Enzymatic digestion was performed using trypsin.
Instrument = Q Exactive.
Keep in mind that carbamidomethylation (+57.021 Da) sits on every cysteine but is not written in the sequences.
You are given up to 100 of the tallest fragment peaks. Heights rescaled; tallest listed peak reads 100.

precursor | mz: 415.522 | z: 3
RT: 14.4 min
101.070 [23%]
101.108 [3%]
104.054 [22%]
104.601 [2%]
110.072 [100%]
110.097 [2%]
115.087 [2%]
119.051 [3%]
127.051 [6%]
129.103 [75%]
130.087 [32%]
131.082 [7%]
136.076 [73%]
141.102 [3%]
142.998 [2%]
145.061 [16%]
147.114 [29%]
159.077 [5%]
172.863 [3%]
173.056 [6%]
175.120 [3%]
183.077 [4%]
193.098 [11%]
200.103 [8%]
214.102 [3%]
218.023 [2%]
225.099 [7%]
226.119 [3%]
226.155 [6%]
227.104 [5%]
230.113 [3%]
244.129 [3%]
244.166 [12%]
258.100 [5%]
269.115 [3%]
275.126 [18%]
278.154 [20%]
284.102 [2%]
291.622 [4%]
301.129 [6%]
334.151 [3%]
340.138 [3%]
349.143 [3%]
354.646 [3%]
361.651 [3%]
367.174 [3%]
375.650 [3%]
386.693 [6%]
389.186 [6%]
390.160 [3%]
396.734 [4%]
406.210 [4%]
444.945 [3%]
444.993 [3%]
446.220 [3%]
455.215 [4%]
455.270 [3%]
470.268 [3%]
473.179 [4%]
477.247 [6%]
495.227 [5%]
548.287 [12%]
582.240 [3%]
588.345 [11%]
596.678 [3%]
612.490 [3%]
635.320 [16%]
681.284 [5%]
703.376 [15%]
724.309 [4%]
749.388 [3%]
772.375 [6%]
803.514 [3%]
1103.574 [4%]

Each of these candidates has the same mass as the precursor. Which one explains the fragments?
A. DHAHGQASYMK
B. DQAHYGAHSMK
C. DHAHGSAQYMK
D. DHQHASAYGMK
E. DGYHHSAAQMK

E, which is DGYHHSAAQMK. Matches among the b and y ions: 3 for A, 2 for B, 3 for C, 3 for D and 12 for E.

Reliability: 99%
Fragment ions: 101.070 imm Q | 101.108 imm K | 104.054 imm M | 110.072 imm H | 129.103 y1-H2O | 130.087 y1-NH3 | 131.082 internal SA-CO | 136.076 imm Y | 145.061 a2 | 147.114 y1 | 159.077 internal SA | 173.056 b2 | 200.103 internal AQ | 225.099 internal HS | 230.113 internal SAA | 275.126 internal HH | 278.154 y2 | 301.129 internal YH | 340.138 b6-H2O++ | 349.143 b6++ | 367.174 internal HSAA | 375.650 b7-H2O++ | 386.693 y7++ | 389.186 y3-NH3 | 406.210 y3 | 446.220 y8-H2O++ | 455.215 y8++ | 473.179 b4 | 477.247 y4 | 548.287 y5 | 635.320 y6 | 772.375 y7